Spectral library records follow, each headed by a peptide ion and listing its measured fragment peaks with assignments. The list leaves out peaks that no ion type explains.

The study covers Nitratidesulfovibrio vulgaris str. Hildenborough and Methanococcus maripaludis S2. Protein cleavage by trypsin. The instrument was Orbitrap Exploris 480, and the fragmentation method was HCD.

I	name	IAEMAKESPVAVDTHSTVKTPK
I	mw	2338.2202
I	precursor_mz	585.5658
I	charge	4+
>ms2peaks
110.071;2602 <immonium H>
129.102;5737 <y1-H2O>
147.113;1199 <y1>
157.134;7403 <a2>
185.129;7171 <b2>
200.140;1250 <int. AK>
201.087;1467 <int. AE>
226.155;1231 <y2-H2O>
244.166;6715 <y2>
314.169;1809 <b3>
332.128;1151 <int. AEM>
345.217;1655 <y3>
449.262;1280 <y8++>
479.240;992 <b9++>
490.780;1062 <y9-H2O++>
493.943;1971 <y14+++>
499.786;4058 <y9++>
557.298;2174 <y10++>
597.823;710 <y11-H2O++>
606.835;2812 <y11++>
608.669;791 <y17+++>
609.003;1115 <y17+++ 13C>
632.346;1702 <y18+++>
633.347;1935 <y12-H2O++>
642.354;7389 <y12++>
673.432;922 <y6>
676.028;2933 <y19+++>
691.887;2292 <y13++>
719.043;7521 <y20+++>
740.413;3721 <y14++>
742.720;10000 <y21+++>
760.459;3529 <y7>
773.386;1077 <b7>
783.930;2327 <y15++>
790.392;1026 <b15++>
839.448;1200 <y16-H2O++>
839.937;711 <y16-NH3++>
848.452;2835 <y16++>
860.420;2548 <b8>
897.514;1697 <y8>
912.493;2057 <y17++>
948.012;1660 <y18++>
998.563;996 <y9>
1113.589;1968 <y10>
//
Confidence: confident, 99%

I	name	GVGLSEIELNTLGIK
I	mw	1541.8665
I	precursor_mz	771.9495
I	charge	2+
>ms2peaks
129.103;3604 <a2>
130.087;463 <y1-NH3>
143.119;2112 <int. GL-CO>
147.113;1049 <y1>
157.098;1658 <b2>
171.113;743 <int. GL>
201.124;447 <int. LS>
214.120;5283 <b3>
215.141;311 <int. TL>
217.082;784 <int. SE>
240.137;369 <int. GLS-H2O>
258.145;587 <int. GLS>
260.200;385 <y2>
299.209;3208 <y3-H2O>
317.220;1555 <y3>
327.205;925 <b4>
330.171;482 <int. LSE>
387.187;592 <int. GLSE>
396.228;362 <b5-H2O>
414.238;464 <b5>
430.305;931 <y4>
515.285;623 <a6>
525.270;1005 <b6-H2O>
531.354;967 <y5>
543.275;596 <b6>
628.370;529 <y6-NH3>
638.355;353 <b7-H2O>
645.396;2168 <y6>
684.896;357 <y13-H2O++>
758.483;3184 <y7>
762.943;1056 <parent-H2O++>
869.513;530 <y8-H2O>
870.494;426 <y8-NH3>
887.524;7227 <y8>
1000.610;5625 <y9>
1111.634;468 <y10-H2O>
1129.652;3677 <y10>
1198.668;724 <y11-H2O>
1216.685;10000 <y11>
1386.787;1449 <y13>
//
Confidence: confident, 99%

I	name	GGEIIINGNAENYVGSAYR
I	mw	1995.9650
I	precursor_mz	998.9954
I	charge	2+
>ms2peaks
115.051;1216 <b2>
175.120;1626 <y1>
199.182;955 <int. II-CO>
227.177;947 <int. II>
243.135;702 <int. EI>
244.094;5565 <b3>
300.157;535 <int. GEI>
329.184;3539 <a4>
338.182;865 <y2>
339.168;729 <b4-H2O>
357.179;10000 <b4>
442.268;3239 <a5>
452.252;895 <b5-H2O>
470.263;6315 <b5>
496.254;907 <y4>
553.276;5619 <y5>
555.356;758 <a6>
583.345;1171 <b6>
652.346;2610 <y6>
815.408;1391 <y7>
929.451;2486 <y8>
1058.497;2889 <y9>
1129.530;2584 <y10>
1243.576;1849 <y11>
1283.581;440 <y12-NH3>
1300.598;5899 <y12>
1397.624;1466 <y13-NH3>
1414.644;9396 <y13>
1510.698;1011 <y14-NH3>
1527.728;5435 <y14>
1640.814;1353 <y15>
1642.771;462 <b17-NH3>
//
Confidence: confident, 99%